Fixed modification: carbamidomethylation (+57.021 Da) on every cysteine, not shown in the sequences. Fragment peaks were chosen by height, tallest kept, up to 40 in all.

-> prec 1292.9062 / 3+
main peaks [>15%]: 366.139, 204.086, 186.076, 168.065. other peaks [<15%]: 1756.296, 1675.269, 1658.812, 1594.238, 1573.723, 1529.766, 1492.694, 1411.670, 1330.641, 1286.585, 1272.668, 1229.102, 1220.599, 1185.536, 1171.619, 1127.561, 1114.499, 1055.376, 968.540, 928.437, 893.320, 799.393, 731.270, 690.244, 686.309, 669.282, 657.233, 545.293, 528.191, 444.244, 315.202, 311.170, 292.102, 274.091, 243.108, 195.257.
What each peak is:
y3 315.20
y4 444.24
y5 545.29
y9 968.54
b7 686.31
b8 799.39
b9 928.44
b11 1114.50
b12 1185.54
b13 1286.59
b7-NH3 669.28
HexNAc-2H2O oxonium 168.07
HexNAc-H2O oxonium 186.08
HexNAc oxonium 204.09
HexHexNAc oxonium 366.14
Hex2HexNAc oxonium 528.19
Y0²⁺ 1127.56
Y1²⁺ 1229.10
Y2²⁺ 1330.64
Y3²⁺ 1411.67
Y4²⁺ 1492.69
Y5²⁺ 1573.72
internal NQ 243.11
internal PVN 311.17
Candidate peptides:
  ADGTVNQIEGEATPVNLTEPAK plus an N-glycan near 1623 Da; its composition is open: high

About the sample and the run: For digestion, trypsin was used. Note that fragmentation was by HCD.